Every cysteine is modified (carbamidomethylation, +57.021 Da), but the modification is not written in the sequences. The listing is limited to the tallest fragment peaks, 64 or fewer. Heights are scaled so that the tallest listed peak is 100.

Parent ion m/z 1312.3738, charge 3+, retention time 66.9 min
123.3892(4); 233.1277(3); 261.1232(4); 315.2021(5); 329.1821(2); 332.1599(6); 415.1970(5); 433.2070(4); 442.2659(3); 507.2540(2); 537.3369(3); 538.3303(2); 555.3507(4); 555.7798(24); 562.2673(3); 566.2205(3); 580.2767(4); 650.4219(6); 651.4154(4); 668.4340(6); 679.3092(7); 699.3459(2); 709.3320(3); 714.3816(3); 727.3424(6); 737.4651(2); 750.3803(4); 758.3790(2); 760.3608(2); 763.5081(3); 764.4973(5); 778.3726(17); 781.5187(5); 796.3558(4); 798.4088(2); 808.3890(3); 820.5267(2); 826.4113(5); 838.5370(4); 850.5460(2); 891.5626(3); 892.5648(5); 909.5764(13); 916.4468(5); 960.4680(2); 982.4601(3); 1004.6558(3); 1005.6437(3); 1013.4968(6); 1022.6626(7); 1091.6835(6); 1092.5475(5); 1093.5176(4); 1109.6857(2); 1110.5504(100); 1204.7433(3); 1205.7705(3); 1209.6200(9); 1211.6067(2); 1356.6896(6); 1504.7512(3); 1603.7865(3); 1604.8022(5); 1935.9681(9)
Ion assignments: 315.2021 is y3 +PAK; 758.3790 is y10; 916.4468 is y12 +GT; 1013.4968 is y13 +P; 507.2540 is y13++; 1110.5504 is y14 +P; 555.7798 is y14++; 1209.6200 is y15 +V; 1356.6896 is y16 +F; 1604.8022 is y18 +TF; 1935.9681 is y21 +PYA; 329.1821 is b3 +TLN; 442.2659 is b4 +L; 555.3507 is b5 +L; 668.4340 is b6 +L; 781.5187 is b7 +L; 838.5370 is b8 +G; 909.5764 is b9 +A; 1022.6626 is b10 +L; 1109.6857 is b11 +S; 1092.5475 is y14-H2O; 1093.5176 is y14-NH3; 1504.7512 is y31-H2O++; 537.3369 is b5-H2O; 650.4219 is b6-H2O; 763.5081 is b7-H2O; 764.4973 is b7-NH3; 820.5267 is b8-H2O; 891.5626 is b9-H2O; 1004.6558 is b10-H2O; 1091.6835 is b11-H2O; 233.1277 is int PY-CO; 261.1232 is int PY; 332.1599 is int PYA; 433.2070 is int PYAT; 580.2767 is int PYATF; 679.3092 is int PTGYM[+15.9949]L; 727.3424 is int PYATFF
Possible sequences: {"TLNLLLLGALSLPTGYM[+15.9949]LVPYATFFVPPGTGGGGGGTPAK": "probable, 90%"}
Modified residues: oxidation on M17
Chemical formula: C184H288N42O51S
Precursor error: +1.1 ppm
Share of listed intensity explained: 76%
Bonds covered: 18 of 39
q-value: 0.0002

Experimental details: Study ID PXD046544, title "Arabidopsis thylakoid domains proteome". The specimen is from Arabidopsis thaliana. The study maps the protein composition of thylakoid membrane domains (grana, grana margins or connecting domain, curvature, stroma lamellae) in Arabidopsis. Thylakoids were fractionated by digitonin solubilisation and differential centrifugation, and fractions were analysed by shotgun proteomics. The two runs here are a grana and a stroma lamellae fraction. Sample conditions: strain: Col-0; genotype: wild type; material: thylakoid stroma lamellae fraction. Proteins were digested with trypsin. Measured on Q Exactive (HCD).